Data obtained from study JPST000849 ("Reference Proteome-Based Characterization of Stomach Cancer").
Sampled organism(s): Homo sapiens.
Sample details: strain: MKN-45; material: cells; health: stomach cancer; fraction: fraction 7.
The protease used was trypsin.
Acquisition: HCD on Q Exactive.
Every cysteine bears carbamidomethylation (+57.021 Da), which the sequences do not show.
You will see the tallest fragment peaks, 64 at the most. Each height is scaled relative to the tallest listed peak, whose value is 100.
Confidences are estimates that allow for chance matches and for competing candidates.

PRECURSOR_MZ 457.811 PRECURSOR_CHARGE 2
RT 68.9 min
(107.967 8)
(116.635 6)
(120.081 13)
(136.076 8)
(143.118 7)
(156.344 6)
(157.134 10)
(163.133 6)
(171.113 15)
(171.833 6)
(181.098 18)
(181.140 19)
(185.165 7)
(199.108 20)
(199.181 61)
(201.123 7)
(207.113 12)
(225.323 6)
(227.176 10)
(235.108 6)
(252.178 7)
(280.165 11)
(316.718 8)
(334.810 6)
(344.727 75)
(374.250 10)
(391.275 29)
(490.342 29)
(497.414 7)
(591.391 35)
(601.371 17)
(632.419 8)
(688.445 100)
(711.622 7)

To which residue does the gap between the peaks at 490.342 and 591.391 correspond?
The difference is 101.049, which corresponds to threonine (T), residue mass 101.048.

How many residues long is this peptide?
Its length is 8 residues.

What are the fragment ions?
  181.140 y1
  391.275 y3
  490.342 y4
  591.391 y5
  688.445 y6
  344.727 y6++
  227.176 b2
  374.250 y3-NH3
  199.181 a2
  171.113 PT-CO internal
  181.098 PT-H2O internal
  199.108 PT internal
  201.123 TV internal

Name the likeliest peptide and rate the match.
LIPTVPLR(+6.02)
Est. probability: 99%